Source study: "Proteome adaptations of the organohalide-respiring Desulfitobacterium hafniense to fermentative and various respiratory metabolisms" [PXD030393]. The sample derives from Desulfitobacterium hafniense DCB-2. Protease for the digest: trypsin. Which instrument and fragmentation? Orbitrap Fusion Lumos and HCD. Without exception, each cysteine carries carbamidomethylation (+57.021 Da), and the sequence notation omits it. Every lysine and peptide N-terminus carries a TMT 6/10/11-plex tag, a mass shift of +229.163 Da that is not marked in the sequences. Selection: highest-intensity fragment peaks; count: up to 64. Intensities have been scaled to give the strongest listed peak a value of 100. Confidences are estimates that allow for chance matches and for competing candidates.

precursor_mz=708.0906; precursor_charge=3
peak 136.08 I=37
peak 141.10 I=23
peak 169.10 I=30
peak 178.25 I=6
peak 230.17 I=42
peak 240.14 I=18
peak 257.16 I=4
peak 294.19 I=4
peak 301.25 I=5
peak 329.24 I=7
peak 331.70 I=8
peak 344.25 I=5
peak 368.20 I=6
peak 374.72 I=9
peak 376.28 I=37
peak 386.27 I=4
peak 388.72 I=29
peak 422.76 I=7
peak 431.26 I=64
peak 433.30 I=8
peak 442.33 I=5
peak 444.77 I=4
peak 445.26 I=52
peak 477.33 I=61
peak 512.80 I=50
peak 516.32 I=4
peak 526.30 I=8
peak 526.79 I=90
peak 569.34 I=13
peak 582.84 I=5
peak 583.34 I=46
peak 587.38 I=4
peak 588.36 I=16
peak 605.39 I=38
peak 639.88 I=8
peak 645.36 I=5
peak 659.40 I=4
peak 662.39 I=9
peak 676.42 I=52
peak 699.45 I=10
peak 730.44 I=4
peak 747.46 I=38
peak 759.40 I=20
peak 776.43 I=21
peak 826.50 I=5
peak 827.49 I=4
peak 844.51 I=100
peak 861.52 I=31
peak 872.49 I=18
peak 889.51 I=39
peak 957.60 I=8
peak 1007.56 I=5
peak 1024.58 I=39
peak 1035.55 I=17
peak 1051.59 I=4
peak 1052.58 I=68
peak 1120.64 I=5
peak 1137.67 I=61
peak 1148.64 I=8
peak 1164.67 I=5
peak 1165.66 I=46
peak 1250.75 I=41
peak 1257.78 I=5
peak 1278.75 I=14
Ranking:
- RFENLYLLPAAQTK (0.99)
PTMs: only the fixed ones
Chemical formula: C93[13C]8H162N22[15N]2O25
Precursor mass error: +7.0 ppm
Matched intensity: 84%
Cleavages seen: 12 of 13
Protein match: Septum site-determining protein MinD (Dhaf_4346, B8FUT1)
Position in protein: 79-92
Fragment ions:
136.08	Y immonium
141.10	internal-PA-CO
169.10	internal-PA
230.17	intact tag
240.14	internal-PAA
294.19	y3-H2O++
331.70	b3++
368.20	internal-PAAQ
376.28	y1
386.27	b1
388.72	b4++
422.76	y6++
445.26	b5++
477.33	y2
516.32	b2-NH3
526.79	b6++
583.34	b7++
587.38	y3-H2O
588.36	y3-NH3
605.39	y3
639.88	b8++
645.36	b3-NH3
659.40	y4-NH3
662.39	b3
676.42	y4
730.44	y5-NH3
747.46	y5
759.40	b4-NH3
776.43	b4
826.50	y6-H2O
827.49	y6-NH3
844.51	y6
861.52	a5
872.49	b5-NH3
889.51	b5
957.60	y7
1024.58	a6
1035.55	b6-NH3
1052.58	b6
1137.67	a7
1148.64	b7-NH3
1165.66	b7
1250.75	a8
1278.75	b8